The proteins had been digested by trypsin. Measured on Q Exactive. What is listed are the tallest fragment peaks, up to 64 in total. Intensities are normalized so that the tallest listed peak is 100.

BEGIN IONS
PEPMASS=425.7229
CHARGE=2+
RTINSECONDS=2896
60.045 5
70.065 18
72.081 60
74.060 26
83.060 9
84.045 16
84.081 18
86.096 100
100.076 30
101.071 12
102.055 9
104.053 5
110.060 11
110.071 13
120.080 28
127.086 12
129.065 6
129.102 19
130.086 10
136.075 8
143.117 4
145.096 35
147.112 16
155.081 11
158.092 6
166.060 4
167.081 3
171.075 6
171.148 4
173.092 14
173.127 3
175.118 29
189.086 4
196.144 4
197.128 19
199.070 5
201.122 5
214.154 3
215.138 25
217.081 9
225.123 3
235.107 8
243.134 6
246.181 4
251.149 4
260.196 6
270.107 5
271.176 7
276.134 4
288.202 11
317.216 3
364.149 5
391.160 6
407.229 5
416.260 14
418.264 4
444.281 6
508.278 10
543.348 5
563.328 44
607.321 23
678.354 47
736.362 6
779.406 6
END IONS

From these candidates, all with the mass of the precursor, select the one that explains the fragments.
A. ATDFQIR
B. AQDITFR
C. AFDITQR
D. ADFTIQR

Option A, ATDFQIR. Matched fragment ions of the b and y series: 7 for A, 2 for B, 2 for C and 3 for D.

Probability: 0.99
What each peak is: 86.096 immonium L/I, 678.354 y5, 563.328 y4, 145.096 a2, 175.118 y1, 120.080 immonium F, 74.060 immonium T, 84.045 immonium Q-NH3, 416.260 y3, 173.092 b2, 101.071 immonium Q, 288.202 y2, 155.081 b2-H2O, 217.081 internal-TD, 271.176 y2-NH3, 391.160 internal-DFQ, 158.092 y1-NH3, 779.406 y6, 199.070 internal-TD-H2O, 364.149 internal-TDF, 270.107 b3-H2O, 276.134 internal-FQ, 189.086 internal-TD-CO